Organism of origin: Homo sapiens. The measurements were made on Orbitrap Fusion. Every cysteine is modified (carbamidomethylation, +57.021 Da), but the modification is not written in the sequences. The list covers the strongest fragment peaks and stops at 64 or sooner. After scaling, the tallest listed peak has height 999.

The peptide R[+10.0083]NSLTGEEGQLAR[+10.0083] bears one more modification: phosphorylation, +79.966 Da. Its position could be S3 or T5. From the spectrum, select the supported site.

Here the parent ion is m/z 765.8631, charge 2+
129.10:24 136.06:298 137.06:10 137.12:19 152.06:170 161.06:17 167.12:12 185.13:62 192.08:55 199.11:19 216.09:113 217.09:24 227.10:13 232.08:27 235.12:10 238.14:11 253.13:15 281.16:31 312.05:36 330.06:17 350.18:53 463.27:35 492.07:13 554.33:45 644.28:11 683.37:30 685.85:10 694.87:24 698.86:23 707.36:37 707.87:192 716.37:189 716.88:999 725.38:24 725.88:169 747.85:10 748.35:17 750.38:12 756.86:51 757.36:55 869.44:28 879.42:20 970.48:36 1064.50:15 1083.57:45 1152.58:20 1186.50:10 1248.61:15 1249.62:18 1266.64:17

It sits on S3: R[+10.0083]NS[+79.9663]LTGEEGQLAR[+10.0083]. Ion evidence (y9 at 970.48 and y10 at 1083.57) fits S3, not T5.

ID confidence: 0.99
What each peak is:
167.12 y1-18
185.13 y1
281.16 b2
350.18 b3-98
463.27 b4-98
554.33 y5
644.28 b5-18
683.37 y6
716.88 precursor-98^2
750.38 b7-98
756.86 precursor-18^2
757.36 precursor-17^2
869.44 y8
879.42 b8-98
970.48 y9
1064.50 b10-98
1083.57 y10
1266.64 y12-98